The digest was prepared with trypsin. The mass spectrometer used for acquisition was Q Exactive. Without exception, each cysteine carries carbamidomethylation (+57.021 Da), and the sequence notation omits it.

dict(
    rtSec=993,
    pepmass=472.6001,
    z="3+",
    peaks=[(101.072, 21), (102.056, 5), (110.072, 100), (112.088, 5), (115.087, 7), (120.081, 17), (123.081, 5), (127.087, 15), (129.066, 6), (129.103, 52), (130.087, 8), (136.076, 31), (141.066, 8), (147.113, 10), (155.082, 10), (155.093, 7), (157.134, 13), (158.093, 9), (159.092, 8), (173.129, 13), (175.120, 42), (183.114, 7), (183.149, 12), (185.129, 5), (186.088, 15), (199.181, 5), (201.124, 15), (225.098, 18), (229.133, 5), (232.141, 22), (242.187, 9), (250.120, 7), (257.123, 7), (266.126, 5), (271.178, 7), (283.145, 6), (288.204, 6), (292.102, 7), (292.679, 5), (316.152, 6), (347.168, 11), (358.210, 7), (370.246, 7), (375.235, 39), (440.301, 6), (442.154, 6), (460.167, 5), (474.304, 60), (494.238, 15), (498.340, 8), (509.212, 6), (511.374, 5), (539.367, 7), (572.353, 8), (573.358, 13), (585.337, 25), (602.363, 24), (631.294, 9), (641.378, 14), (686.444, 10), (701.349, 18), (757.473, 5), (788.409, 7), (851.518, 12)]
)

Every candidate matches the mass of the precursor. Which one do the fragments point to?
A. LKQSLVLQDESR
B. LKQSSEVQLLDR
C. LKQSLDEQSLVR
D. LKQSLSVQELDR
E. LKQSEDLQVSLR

Selected: E, LKQSEDLQVSLR.

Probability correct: 98%
Peak identities: y4 474.304; y1 175.120; y3 375.235; y5-NH3 585.337; y5 602.363; imm Q 101.072; b6 701.349; y1-NH3 158.093; b2 242.187; y3-NH3 358.210; b3 370.246; y2-NH3 271.178; y2 288.204; internal QSED 460.167; imm R-NH3 112.088; y5-H2O²⁺ 292.679; imm E 102.056